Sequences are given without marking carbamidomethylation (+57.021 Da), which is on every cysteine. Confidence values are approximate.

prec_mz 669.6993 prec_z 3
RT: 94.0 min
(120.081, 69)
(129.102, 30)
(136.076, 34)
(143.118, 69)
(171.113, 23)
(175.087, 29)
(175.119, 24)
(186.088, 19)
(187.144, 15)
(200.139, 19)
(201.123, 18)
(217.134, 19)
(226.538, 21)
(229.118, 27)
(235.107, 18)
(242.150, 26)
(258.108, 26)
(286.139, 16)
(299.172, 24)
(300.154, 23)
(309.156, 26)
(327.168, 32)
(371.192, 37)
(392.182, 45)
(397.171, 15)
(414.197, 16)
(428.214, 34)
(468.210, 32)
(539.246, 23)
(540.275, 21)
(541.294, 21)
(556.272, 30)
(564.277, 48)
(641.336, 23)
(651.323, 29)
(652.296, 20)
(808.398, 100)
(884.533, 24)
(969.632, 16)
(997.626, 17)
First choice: VGLFRPITLW[+15.9949]PFPYER (40%); or another sequence or form (60%)
Fragment annotation: y1 at 175.119, y4 at 564.277, y6 at 808.398, b8 at 884.533, b9 at 997.626, a2 at 129.102, imm. F at 120.081, imm. Y at 136.076

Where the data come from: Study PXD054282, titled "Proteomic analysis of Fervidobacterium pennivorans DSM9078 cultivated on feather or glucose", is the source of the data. The sample under study is from Fervidobacterium pennivorans DSM 9078. Recorded for this sample: strain: DSM 9078; genome: CP003260. Enzyme: trypsin. What were the spectra measured on? Orbitrap Exploris 480.